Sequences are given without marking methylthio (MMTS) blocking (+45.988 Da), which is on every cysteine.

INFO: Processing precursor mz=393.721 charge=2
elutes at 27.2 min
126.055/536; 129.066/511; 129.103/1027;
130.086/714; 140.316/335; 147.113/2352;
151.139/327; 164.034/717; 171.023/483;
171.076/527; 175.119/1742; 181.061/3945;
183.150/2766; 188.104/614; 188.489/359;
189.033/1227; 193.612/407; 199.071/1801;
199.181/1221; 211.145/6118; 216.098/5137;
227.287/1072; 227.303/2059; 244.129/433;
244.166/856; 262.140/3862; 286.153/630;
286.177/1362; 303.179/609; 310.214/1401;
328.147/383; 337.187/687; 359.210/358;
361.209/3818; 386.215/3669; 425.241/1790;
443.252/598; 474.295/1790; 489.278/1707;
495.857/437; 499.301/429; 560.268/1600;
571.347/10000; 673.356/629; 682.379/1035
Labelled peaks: y1 147.113, y2 262.140, y3 361.209, y4 474.295, y5 571.347, y5++ 286.177, b2 216.098, y1-H2O 129.103, y1-NH3 130.086, y2-H2O 244.129, y6-NH3 682.379, b2-NH3 199.071, a2 188.104, internal PL-CO 183.150, internal PL 211.145, internal PLV 310.214, internal PLVD 425.241
Match: SQPLVDK, high
Formula: C34H59N9O12 | Calculated mass: 785.4283 Da | Matched intensity: 62% | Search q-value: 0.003 | Residues whose order the peaks leave open: S1-Q2

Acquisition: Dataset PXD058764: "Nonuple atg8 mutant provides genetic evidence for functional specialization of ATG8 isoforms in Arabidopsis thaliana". The analysed material came from Arabidopsis thaliana. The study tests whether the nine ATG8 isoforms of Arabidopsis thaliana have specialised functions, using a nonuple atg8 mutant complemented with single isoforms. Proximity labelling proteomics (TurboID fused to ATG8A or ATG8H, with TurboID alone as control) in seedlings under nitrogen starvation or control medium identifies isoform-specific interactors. The proteins had been digested by trypsin. Acquired on Orbitrap Exploris 480 with HCD.